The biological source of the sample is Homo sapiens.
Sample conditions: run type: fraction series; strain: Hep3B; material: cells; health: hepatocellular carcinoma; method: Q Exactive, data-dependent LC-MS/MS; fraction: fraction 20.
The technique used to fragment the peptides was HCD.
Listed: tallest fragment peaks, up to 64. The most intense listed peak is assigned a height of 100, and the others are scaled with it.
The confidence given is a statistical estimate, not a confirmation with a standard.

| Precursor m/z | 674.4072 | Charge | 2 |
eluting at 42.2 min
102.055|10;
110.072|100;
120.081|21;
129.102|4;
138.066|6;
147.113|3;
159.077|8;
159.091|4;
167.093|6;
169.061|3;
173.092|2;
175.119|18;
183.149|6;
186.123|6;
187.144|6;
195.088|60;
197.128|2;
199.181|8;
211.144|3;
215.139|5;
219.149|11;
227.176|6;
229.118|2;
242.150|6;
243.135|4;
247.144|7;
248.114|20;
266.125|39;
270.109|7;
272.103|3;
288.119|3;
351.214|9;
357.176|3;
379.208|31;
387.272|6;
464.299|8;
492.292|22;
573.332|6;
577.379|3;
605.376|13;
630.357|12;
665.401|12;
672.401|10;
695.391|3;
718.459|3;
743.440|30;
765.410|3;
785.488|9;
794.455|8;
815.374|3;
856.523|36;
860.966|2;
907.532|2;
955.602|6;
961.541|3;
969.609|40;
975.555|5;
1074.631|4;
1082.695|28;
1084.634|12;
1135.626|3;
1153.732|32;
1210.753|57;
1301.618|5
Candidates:
1. HGALLILNELVR, confident, 99%
Molecular formula: C61H106N18O16
Monoisotopic mass: 1346.8034 Da
Matched intensity: 77%
Cleavages seen: 10 of 11
Protein match: Serine/threonine-protein kinase mTOR (MTOR, P42345)
Protein positions: 262-273
Observed mass: 1346.800 Da
What each peak is: [(102.055, "imm E"), (110.072, "imm H"), (167.093, "a2"), (175.119, "y1"), (195.088, "b2"), (199.181, "int LL-CO"), (215.139, "int EL-CO"), (227.176, "int LL"), (242.150, "int GAL"), (243.135, "int EL"), (248.114, "b3-H2O"), (266.125, "b3"), (351.214, "a4"), (357.176, "int LNE"), (379.208, "b4"), (387.272, "y3"), (464.299, "a5"), (492.292, "b5"), (577.379, "a6"), (605.376, "b6"), (630.357, "y5"), (665.401, "precursor-H2O^2+"), (718.459, "b7"), (743.440, "y6"), (856.523, "y7"), (961.541, "b9"), (969.609, "y8"), (1074.631, "b10"), (1082.695, "y9"), (1153.732, "y10"), (1210.753, "y11")]